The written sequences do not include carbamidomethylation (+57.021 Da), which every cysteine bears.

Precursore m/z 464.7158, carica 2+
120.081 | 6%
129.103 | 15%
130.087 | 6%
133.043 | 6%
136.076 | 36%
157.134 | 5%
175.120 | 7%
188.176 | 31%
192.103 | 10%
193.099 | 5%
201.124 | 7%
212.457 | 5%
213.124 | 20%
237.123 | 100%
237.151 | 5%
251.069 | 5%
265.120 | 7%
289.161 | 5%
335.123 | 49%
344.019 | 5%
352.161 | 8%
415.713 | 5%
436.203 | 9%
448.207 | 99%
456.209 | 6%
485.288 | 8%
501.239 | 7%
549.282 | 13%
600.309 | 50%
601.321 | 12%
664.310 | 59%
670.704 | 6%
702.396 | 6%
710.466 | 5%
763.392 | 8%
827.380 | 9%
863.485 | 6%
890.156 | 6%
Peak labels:
- y1 +R, 175.12
- y2 +N, 289.16
- y3 +M(+15.99), 436.20
- y4 +L, 549.28
- y5 +D, 664.31
- y6 +Y, 827.38
- b2 +TY, 265.12
- y4-CH4SO, 485.29
- y5-CH4SO, 600.31
- a2, 237.12
- p-NH3²⁺, 456.21
- Imm-Y, 136.08
Match: TYDLM(+15.99)NR (very strong)
Modifications: oxidation on M5
Mass error: +5.4 ppm
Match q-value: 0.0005
Source protein: chitinase (AO090020000207, Q2U4T9)
Residues: 204-210
Species: Aspergillus oryzae
Termini: one end was not made by the enzyme
Order not fixed by the main ion series: none

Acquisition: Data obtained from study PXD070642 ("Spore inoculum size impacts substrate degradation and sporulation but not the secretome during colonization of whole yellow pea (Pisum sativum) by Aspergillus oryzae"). Species listed for the study: Lathyrus oleraceus and Aspergillus oryzae RIB40. The study asks how spore inoculum size affects solid-state fermentation of whole yellow pea by Aspergillus oryzae, grown for 7 days. Aqueous extracts of colonized peas from different inoculum sizes were compared by secretome proteomics, alongside enzyme assays, colonization, biomass loss and sporulation. Recorded for this sample: material: aqueous extract of colonized pea; time: 7 days; medium: whole yellow pea (solid-state fermentation). The protease used was trypsin. Which instrument? Orbitrap Exploris 480.